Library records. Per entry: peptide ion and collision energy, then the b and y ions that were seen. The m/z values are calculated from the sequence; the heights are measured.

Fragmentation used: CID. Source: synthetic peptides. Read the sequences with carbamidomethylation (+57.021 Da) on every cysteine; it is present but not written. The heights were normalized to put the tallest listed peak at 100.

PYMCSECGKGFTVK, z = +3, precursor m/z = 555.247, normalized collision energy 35
174.12	1	y3++
246.18	1	y2
261.12	13	b2
340.21	1	y6++
347.23	1	y3
368.72	1	y7++
392.16	3	b3
448.74	9	y8++
494.30	1	y4
513.26	1	y9++
551.32	1	y5
552.19	1	b4
585.72	1	b10++
636.79	25	y11++
639.23	1	b5
659.26	1	b11++
679.41	1	y6
702.31	100	y12++
709.78	1	b12++
736.44	4	y7
759.31	2	b13++
768.27	4	b6
783.84	49	y13++
896.47	3	y8
928.30	1	b7
985.32	1	b8
1025.51	1	y9
1112.54	2	y10
1113.42	1	b9
1170.44	1	b10
1272.57	1	y11
1317.51	1	b11
1403.61	1	y12
1418.55	1	b12

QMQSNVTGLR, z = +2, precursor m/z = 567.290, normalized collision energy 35
175.12	15	y1
260.11	8	b2
273.17	1	y5++
288.20	5	y2
330.20	1	y6++
345.22	53	y3
388.16	6	b3
437.74	16	y8++
446.27	100	y4
475.20	4	b4
503.26	5	y9++
545.34	36	y5
589.24	1	b5
659.38	24	y6
688.31	5	b6
746.42	55	y7
789.36	4	b7
846.38	1	b8
874.47	33	y8
959.46	5	b9
1005.51	2	y9

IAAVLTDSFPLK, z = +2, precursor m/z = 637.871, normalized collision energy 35
185.13	6	b2
256.17	20	b3
260.20	1	y2
353.69	1	y6++
355.23	38	b4
357.25	30	y3
404.22	1	y7++
460.76	2	y8++
468.32	26	b5
504.32	25	y4
510.29	1	y9++
545.81	9	y10++
569.37	7	b6
581.33	1	y11++
591.35	11	y5
684.39	7	b7
706.38	29	y6
771.42	12	b8
807.42	84	y7
918.49	19	b9
920.51	100	y8
1015.55	1	b10
1019.58	19	y9
1090.61	30	y10
1128.63	6	b11
1161.65	4	y11

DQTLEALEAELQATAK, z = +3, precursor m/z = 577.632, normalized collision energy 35
195.62	1	y4++
218.15	4	y2
244.09	100	b2
316.19	10	y6++
319.20	8	y3
345.14	15	b3
390.23	8	y4
416.23	4	y8++
458.22	17	b4
518.29	24	y5
537.30	15	y10++
572.81	6	y11++
587.27	12	b5
631.38	31	y6
637.34	15	y12++
658.30	20	b6
760.42	18	y7
771.39	24	b7
808.43	8	y15++
831.46	11	y8
900.43	15	b8
960.50	4	y9
971.47	7	b9
1073.58	1	y10
1100.51	10	b10
1213.59	1	b11
1341.65	1	b12

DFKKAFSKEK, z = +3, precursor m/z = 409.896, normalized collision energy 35
147.11	3	y1
202.63	1	y3++
246.14	1	y4++
260.15	1	b4++
263.10	3	b2
276.16	3	y2
295.67	1	b5++
319.68	4	y5++
355.20	9	y6++
369.20	3	b6++
391.20	5	b3
404.25	100	y3
419.25	10	y7++
476.77	6	b8++
483.29	24	y8++
491.28	8	y4
519.29	4	b4
541.29	20	b9++
556.83	6	y9++
590.33	1	b5
638.35	3	y5
709.39	3	y6
737.40	1	b6
824.43	1	b7
837.48	2	y7
952.53	1	b8

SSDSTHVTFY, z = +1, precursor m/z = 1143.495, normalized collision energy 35
329.15	1	y2
377.13	1	b4
430.20	1	y3
478.18	1	b5
529.27	1	y4
615.24	28	b6
666.32	11	y5
714.31	100	b7
767.37	3	y6
815.35	42	b8
854.40	7	y7
962.42	79	b9
969.43	3	y8
1056.46	1	y9

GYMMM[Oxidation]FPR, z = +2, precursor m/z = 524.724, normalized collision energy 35
175.12	2	y1
221.09	11	b2
272.17	25	y2
283.64	1	y4++
349.16	2	y5++
352.13	16	b3
414.68	100	y6++
419.24	27	y3
483.17	6	b4
496.21	6	y7++
566.28	27	y4
630.21	17	b5
697.32	62	y5
777.28	23	b6
828.36	46	y6
874.33	3	b7
991.42	1	y7

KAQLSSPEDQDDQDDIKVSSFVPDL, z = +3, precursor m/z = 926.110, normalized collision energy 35
308.18	1	b6++
328.20	1	b3
344.18	14	y3
421.22	1	b8++
441.28	1	b4
443.25	3	y4
496.28	1	y9++
528.31	1	b5
542.77	1	b10++
590.32	1	y5
600.28	1	b11++
610.33	1	y11++
615.35	1	b6
677.35	1	y6
712.40	1	b7
764.38	1	y7
779.34	1	b14++
789.39	1	y14++
836.85	1	b15++
841.44	1	b8
863.45	2	y8
893.39	3	b16++
910.93	1	y16++
956.47	1	b9
957.44	2	b17++
968.44	1	y17++
991.55	1	y9
1006.97	4	b18++
1032.97	1	y18++
1050.49	4	b19++
1081.49	1	y19++
1084.53	2	b10
1094.01	1	b20++
1104.63	1	y10
1167.54	11	b21++
1168.52	8	y21++
1199.55	2	b11
1217.07	100	b22++
1225.07	1	y22++
1265.60	1	b23++
1289.10	1	y23++
1314.58	1	b12
1323.11	1	b24++
1324.61	1	y24++
1334.68	1	y12
1442.64	1	b13
1462.74	1	y13
1557.67	1	b14
1672.69	1	b15
1785.78	1	b16
1820.85	1	y16

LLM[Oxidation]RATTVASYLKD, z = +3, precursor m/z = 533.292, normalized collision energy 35
188.12	1	y3++
227.18	10	b2
262.14	6	y2
265.66	1	b4++
269.65	1	y4++
301.18	2	b5++
313.16	3	y5++
348.68	8	y6++
351.70	7	b6++
374.21	1	b3
375.22	11	y3
398.22	5	y7++
402.23	10	b7++
448.74	4	y8++
451.76	36	b8++
487.28	18	b9++
499.26	3	y9++
538.29	7	y4
601.35	4	b5
612.33	10	b11++
612.83	10	y11++
625.32	52	y5
668.87	13	b12++
686.35	100	y12++
696.36	66	y6
702.40	8	b6
732.92	41	b13++
742.89	8	y13++
795.42	10	y7
803.44	13	b7
896.47	6	y8
902.51	9	b8
973.55	2	b9
997.52	1	y9
1060.58	1	b10
1068.56	1	y10
1223.65	1	b11
1224.66	1	y11
1336.73	2	b12

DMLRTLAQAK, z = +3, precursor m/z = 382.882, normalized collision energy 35
147.11	2	y1
209.13	1	y4++
218.15	1	y2
247.07	15	b2
258.63	3	b4++
265.67	1	y5++
309.16	2	b5++
316.19	2	y6++
346.21	3	y3
360.16	2	b3
365.70	25	b6++
394.24	11	y7++
401.22	3	b7++
417.25	27	y4
450.78	100	y8++
465.25	1	b8++
500.77	1	b9++
516.26	6	b4
516.31	6	y9++
530.33	2	y5
617.31	3	b5
631.38	1	y6
730.39	1	b6
787.48	1	y7
801.43	1	b7
900.56	1	y8

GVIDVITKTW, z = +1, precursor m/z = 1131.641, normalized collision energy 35
385.21	4	b4
434.24	3	y3
484.28	20	b5
535.29	12	y4
597.36	16	b6
648.37	4	y5
698.41	25	b7
747.44	6	y6
826.50	12	b8
862.47	2	y7
927.55	100	b9
975.55	1	y8

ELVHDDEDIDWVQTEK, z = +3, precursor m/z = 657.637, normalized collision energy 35
240.13	1	b4++
243.13	2	b2
253.13	1	y4++
276.16	5	y2
297.65	1	b5++
342.20	2	b3
355.16	2	b6++
377.20	39	y3
395.71	30	y6++
419.68	2	b7++
453.22	32	y7++
477.20	12	b8++
479.26	2	b4
505.26	87	y4
509.76	15	y8++
533.74	24	b9++
567.28	4	y9++
591.25	66	b10++
594.29	2	b5
604.33	92	y5
631.80	2	y10++
684.29	74	b11++
689.31	8	y11++
709.32	2	b6
733.83	57	b12++
746.83	1	y12++
790.41	56	y6
797.85	43	b13++
815.35	2	y13++
838.36	6	b7
848.38	13	b14++
864.89	3	y14++
905.44	100	y7
912.90	23	b15++
921.43	2	y15++
953.38	51	b8
1018.52	4	y8
1066.47	26	b9
1133.55	1	y9
1181.50	27	b10
1367.57	3	b11
1466.64	1	b12
1594.70	1	b13

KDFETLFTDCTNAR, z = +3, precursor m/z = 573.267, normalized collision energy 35
175.12	7	y1
231.13	2	y4++
244.13	3	b2
246.16	8	y2
311.14	10	y5++
311.15	10	b5++
360.20	30	y3
367.69	2	b6++
368.66	23	y6++
391.20	3	b3
419.18	72	y7++
441.22	32	b7++
461.25	36	y4
491.75	49	b8++
492.71	41	y8++
520.24	14	b4
549.26	43	y9++
549.26	43	b9++
599.78	21	y10++
621.28	61	y5
621.29	61	b5
629.28	27	b10++
664.30	16	y11++
679.80	15	b11++
734.37	69	b6
736.30	78	y6
737.84	100	y12++
795.35	5	y13++
837.35	37	y7
881.44	49	b7
982.49	12	b8
984.42	9	y8
1097.50	4	y9
1097.52	4	b9

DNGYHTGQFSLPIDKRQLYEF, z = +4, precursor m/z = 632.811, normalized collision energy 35
230.08	9	b2
287.10	2	b3
294.11	3	b5++
295.13	1	y2
328.52	1	y7+++
366.86	1	y8+++
373.15	2	b7++
404.55	1	y9+++
436.90	15	y10+++
437.18	15	b8++
450.16	2	b4
458.19	2	y3
474.60	2	y11+++
492.27	22	y7++
503.61	4	y12+++
510.71	6	b9++
549.78	17	y8++
552.63	18	y13+++
554.23	6	b10++
558.60	8	b15+++
571.28	5	y4
587.22	8	b5
595.32	6	y14+++
606.32	5	y9++
610.64	10	b16+++
610.77	10	b11++
614.32	22	y15+++
648.01	3	y16+++
653.32	2	b17+++
654.85	100	y10++
659.30	1	b12++
688.27	4	b6
693.69	12	y17+++
699.33	2	y5
711.39	34	y11++
745.37	10	b19+++
748.05	7	y18+++
754.91	88	y12++
773.35	6	b14++
788.39	32	b20+++
828.44	76	y13++
837.40	3	b15++
855.44	3	y6
873.35	6	b8
892.47	7	y14++
915.45	1	b16++
971.51	6	y16++
979.48	1	b17++
983.53	2	y7
1020.42	2	b9
1040.04	1	y17++
1098.56	4	y8
1107.45	1	b10
1117.55	1	b19++
1207.10	1	y20++
1220.53	2	b11
1308.69	1	y10
1317.59	1	b12
1430.67	1	b13
1545.70	1	b14